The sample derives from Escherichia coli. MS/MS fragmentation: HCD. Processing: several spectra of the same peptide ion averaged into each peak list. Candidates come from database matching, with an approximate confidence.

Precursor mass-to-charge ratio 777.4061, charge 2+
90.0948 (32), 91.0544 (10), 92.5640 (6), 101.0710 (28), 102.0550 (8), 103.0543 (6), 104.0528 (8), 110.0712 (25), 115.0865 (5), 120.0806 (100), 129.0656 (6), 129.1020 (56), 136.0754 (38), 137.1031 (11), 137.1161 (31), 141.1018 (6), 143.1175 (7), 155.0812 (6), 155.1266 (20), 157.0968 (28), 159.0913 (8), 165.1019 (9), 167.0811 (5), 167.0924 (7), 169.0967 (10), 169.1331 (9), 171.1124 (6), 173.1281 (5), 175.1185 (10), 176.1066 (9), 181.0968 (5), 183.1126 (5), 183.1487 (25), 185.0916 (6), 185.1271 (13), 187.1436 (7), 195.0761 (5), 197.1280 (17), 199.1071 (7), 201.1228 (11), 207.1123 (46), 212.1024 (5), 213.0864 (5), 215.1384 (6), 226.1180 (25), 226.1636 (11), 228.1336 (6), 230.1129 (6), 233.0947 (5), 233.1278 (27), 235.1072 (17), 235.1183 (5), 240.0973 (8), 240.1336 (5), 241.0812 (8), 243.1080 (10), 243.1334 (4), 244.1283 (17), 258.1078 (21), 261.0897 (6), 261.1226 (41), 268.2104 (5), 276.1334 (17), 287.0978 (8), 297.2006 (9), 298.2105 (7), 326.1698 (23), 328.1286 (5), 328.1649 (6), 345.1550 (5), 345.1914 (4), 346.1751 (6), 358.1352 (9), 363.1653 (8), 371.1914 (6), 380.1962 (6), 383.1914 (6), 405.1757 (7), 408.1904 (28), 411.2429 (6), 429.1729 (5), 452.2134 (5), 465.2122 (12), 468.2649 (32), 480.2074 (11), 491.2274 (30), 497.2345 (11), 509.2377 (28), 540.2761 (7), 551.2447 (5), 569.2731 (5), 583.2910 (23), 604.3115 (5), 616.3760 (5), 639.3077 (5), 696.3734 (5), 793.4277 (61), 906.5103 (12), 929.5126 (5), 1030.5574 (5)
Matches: {"GVSFQELPIDGNAAK[Label:13C(6)15N(2)]": "99%"}
Mods: a heavy SILAC label on K15; Explained intensity: 42%; Protein: Glutaredoxin 3 (grxC, P0AC62); Location: 26-40; Taxon: Escherichia coli
Identified fragments: 155.1266 is y1+ +K[Label:13C(6)15N(2)] | 226.1636 is y2+ +A | 297.2006 is y3+ +A | 411.2429 is y4+ +N | 468.2649 is y5+ +G | 583.2910 is y6+ +D | 696.3734 is y7+ +I | 793.4277 is y8+ +P | 906.5103 is y9+ +L | 157.0968 is b2+ +GV | 244.1283 is b3+ +S | 137.1161 is y1-H2O+ | 226.1180 is b3-H2O+ | 129.1020 is a2+ | 243.1080 is internal-GNA | 287.0978 is internal-DGN | 326.1698 is internal-PID | 345.1550 is internal-SFQ-H2O | 358.1352 is internal-DGNA | 363.1653 is internal-SFQ | 371.1914 is internal-QEL | 383.1914 is internal-PIDG | 405.1757 is internal-FQE | 497.2345 is internal-PIDGN | 101.0710 is imm(Q) | 102.0550 is imm(E) | 120.0806 is imm(F)